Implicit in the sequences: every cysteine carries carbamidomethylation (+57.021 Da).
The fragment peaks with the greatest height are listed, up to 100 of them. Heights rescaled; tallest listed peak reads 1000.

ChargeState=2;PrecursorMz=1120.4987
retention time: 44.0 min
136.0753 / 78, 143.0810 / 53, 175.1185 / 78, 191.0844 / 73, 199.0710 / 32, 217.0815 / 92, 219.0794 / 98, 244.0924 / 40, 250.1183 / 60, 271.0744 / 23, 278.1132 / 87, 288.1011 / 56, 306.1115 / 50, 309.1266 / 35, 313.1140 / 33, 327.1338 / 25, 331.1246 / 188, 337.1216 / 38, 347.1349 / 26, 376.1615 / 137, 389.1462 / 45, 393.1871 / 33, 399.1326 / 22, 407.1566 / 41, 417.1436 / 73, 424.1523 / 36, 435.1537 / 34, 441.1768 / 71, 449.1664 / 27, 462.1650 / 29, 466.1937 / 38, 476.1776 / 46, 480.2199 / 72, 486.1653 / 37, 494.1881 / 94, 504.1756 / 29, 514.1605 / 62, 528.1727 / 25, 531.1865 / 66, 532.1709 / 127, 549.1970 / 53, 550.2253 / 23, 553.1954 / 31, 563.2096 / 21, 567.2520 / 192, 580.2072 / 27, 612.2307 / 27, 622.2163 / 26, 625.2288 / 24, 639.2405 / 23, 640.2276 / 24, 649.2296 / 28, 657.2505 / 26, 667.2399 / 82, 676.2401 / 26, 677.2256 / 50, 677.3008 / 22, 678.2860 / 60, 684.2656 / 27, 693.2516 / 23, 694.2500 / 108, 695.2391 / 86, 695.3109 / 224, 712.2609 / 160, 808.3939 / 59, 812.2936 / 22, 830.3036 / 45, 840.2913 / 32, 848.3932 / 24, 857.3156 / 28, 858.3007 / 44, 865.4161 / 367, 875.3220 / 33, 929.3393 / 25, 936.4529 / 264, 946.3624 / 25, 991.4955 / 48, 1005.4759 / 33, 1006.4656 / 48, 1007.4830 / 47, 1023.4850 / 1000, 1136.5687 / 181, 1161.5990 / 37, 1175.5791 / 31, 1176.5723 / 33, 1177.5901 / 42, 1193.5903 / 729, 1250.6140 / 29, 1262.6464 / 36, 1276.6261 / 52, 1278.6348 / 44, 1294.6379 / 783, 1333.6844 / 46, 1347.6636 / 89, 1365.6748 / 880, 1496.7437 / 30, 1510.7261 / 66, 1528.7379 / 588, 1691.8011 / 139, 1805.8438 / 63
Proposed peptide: SMSENYYATGLSAGIQSSW(diox)R (0.45) or SMSENYYATGISAGIQSSW(diox)R (0.45)
Measured neutral mass: 2238.983 Da
Peak labels under the best match:
| m/z | ion |
|---|---|
| 175.1185 | y1+ |
| 393.1871 | y2+ |
| 480.2199 | y3+ |
| 567.2520 | y4+ |
| 695.3109 | y5+ |
| 808.3939 | y6+ |
| 865.4161 | y7+ |
| 936.4529 | y8+ |
| 1023.4850 | y9+ |
| 1136.5687 | y10+ |
| 1193.5903 | y11+ |
| 1294.6379 | y12+ |
| 1365.6748 | y13+ |
| 1528.7379 | y14+ |
| 1691.8011 | y15+ |
| 1805.8438 | y16+ |
| 219.0794 | b2+ |
| 306.1115 | b3+ |
| 435.1537 | b4+ |
| 549.1970 | b5+ |
| 712.2609 | b6+ |
| 875.3220 | b7+ |
| 946.3624 | b8+ |
| 376.1615 | y2-NH3+ |
| 550.2253 | y4-NH3+ |
| 677.3008 | y5-H2O+ |
| 678.2860 | y5-NH3+ |
| 848.3932 | y7-NH3+ |
| 1005.4759 | y9-H2O+ |
| 1006.4656 | y9-NH3+ |
| 1175.5791 | y11-H2O+ |
| 1176.5723 | y11-NH3+ |
| 1276.6261 | y12-H2O+ |
| 1347.6636 | y13-H2O+ |
| 1510.7261 | y14-H2O+ |
| 288.1011 | b3-H2O+ |
| 417.1436 | b4-H2O+ |
| 531.1865 | b5-H2O+ |
| 532.1709 | b5-NH3+ |
| 694.2500 | b6-H2O+ |
| 695.2391 | b6-NH3+ |
| 857.3156 | b7-H2O+ |
| 858.3007 | b7-NH3+ |
| 929.3393 | b8-NH3+ |
| 191.0844 | a2+ |
| 278.1132 | a3+ |
| 407.1566 | a4+ |
| 684.2656 | a6+ |
| 199.0710 | internal-SE-H2O |
| 217.0815 | internal-SE |
| 244.0924 | internal-EN |
| 313.1140 | internal-SEN-H2O |
| 327.1338 | internal-YY |
| 331.1246 | internal-SEN |
| 441.1768 | internal-NYY |
| 462.1650 | internal-MSEN |
| 494.1881 | internal-SENY |
| 136.0753 | immonium Y |

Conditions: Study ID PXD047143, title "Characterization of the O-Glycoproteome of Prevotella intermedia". Source organism: Prevotella intermedia ATCC 25611 = DSM 20706. Experimental condition: strain: ATCC 25611. Protein digestion was performed with trypsin. Source instrument: Orbitrap Fusion Lumos.